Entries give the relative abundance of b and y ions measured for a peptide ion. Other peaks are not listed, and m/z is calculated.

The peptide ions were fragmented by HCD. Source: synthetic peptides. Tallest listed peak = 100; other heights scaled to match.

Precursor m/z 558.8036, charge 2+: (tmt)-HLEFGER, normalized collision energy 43
175.12	100 y1
367.23	95 b1
508.25	58 y4
609.36	58 b3
750.38	38 y6
480.31	35 b2
637.29	18 y5
813.45	16 b5
756.42	14 b4
361.18	8 y3
378.72	7 b4²⁺
407.23	5 b5²⁺

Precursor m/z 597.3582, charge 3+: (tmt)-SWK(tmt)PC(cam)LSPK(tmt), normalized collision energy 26
430.77	100 b3²⁺
659.37	63 b7²⁺
930.53	53 y6
473.33	44 y2
615.86	43 b6²⁺
560.36	27 y3
559.32	22 b5²⁺
737.44	21 y8²⁺
465.77	13 y6²⁺
644.40	13 y7²⁺
317.20	12 b1
673.44	10 y4
860.54	9 b3
376.28	8 y1
503.28	7 b2
833.48	5 y5
479.30	4 b4²⁺
237.17	2 y2²⁺

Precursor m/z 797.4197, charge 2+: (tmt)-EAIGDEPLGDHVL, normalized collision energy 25
682.34	100 b11²⁺
731.87	71 b12²⁺
715.38	24 b5
844.42	19 b6
1226.61	16 b10
368.23	12 y3
750.41	11 y7
540.28	6 y5
1054.56	6 b8
543.33	5 b3
879.46	5 y8
359.21	4 b1
430.25	3 b2
483.26	2 y4
1051.51	2 y10
1111.58	2 b9
231.17	1 y2

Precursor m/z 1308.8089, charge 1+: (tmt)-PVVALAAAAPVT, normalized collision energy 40
596.40	100 b4
525.36	85 b3
426.29	81 b2
709.48	53 b5
780.52	43 b6
851.56	21 b7
922.59	5 b8
327.22	4 b1
316.19	1 y3

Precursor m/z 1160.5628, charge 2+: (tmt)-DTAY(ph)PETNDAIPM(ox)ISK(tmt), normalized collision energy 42
517.28	100 b3
760.31	86 b4
345.20	69 b1
446.24	68 b2
463.31	57 y2
376.28	47 y1
576.39	24 y3
1316.52	18 b9
820.48	17 y5
1387.56	9 b10
986.41	7 b6
1201.50	6 b8

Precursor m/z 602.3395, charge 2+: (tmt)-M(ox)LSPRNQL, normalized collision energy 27
577.32	100 b3
377.21	71 b1
536.79	70 b7²⁺
827.47	51 y7
415.74	50 b5²⁺
627.36	48 y5
714.39	45 y6
472.76	43 b6²⁺
490.29	37 b2
374.20	18 y3
260.16	7 y2

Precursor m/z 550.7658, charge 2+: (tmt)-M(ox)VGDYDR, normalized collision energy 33
453.21	100 y3
175.12	92 y1
648.32	42 b4
926.41	25 b6
377.21	9 b1
625.26	9 y5
724.33	9 y6
476.27	7 b2
811.39	6 b5
290.15	2 y2
533.30	2 b3

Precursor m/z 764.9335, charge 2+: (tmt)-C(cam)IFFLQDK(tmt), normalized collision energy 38
376.28	100 y1
390.20	98 b1
650.35	53 b3
503.28	50 b2
797.42	41 b4
619.36	32 y3
491.30	25 y2
732.45	25 y4
879.51	21 y5
1026.58	21 y6
910.51	20 b5
1153.59	15 b7
1038.56	9 b6
1139.67	9 y7

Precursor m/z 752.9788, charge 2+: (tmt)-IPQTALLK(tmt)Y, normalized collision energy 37
1162.70	100 y8
343.25	77 b1
539.34	34 y2
652.42	31 y3
937.59	27 y6
765.51	22 y4
836.54	17 y5
740.45	9 b5
853.53	9 b6
662.44	7 b8²⁺
1065.65	7 y7
568.37	6 b3
966.62	6 b7
669.41	5 b4
581.86	4 y8²⁺
440.31	2 b2

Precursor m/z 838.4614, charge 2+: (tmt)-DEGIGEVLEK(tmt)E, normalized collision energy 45
345.20	100 b1
531.26	62 b3
830.41	52 b6
474.24	50 b2
505.32	32 y2
701.37	26 b5
644.35	22 b4
929.48	16 b7
634.36	13 y3
747.45	11 y4
1042.56	6 b8
846.51	5 y5
1032.58	5 y7
1171.60	3 b9
1202.68	2 y9
975.56	1 y6

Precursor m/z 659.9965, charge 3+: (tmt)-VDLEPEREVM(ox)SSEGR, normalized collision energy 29
646.80	100 y11²⁺
873.92	74 b13²⁺
686.39	59 b4
767.86	58 y13²⁺
232.14	40 y2
444.27	37 b2
533.75	15 y9²⁺
912.49	14 b6
825.38	11 y14²⁺
902.44	11 b14²⁺
175.12	6 y1
809.40	6 b12²⁺
557.35	5 b3
329.24	4 b1
534.80	4 b7²⁺
599.32	4 b8²⁺
535.25	3 y5
648.85	3 b9²⁺
682.28	3 y6
722.37	3 b10²⁺
448.22	2 y4

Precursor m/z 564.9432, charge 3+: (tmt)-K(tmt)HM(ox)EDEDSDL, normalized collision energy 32
781.36	100 b9²⁺
680.33	48 b7²⁺
132.10	31 y1
723.85	26 b8²⁺
558.30	25 b5²⁺
247.13	21 y2
622.82	19 b6²⁺
362.75	11 b2²⁺
500.79	8 b4²⁺
436.26	7 b3²⁺
587.43	3 b1
294.22	2 b1²⁺

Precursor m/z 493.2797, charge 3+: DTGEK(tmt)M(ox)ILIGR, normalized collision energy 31
458.31	100 y4
571.39	50 y5
631.38	46 y9²⁺
345.22	37 y3
538.35	23 y7²⁺
175.12	19 y1
718.43	18 y6
217.08	14 b2
232.14	10 y2
760.40	9 b5
602.87	8 y8²⁺
907.44	6 b6
380.71	5 b5²⁺
454.22	5 b6²⁺
274.10	2 b3
403.15	2 b4
510.77	2 b7²⁺
652.36	2 b10²⁺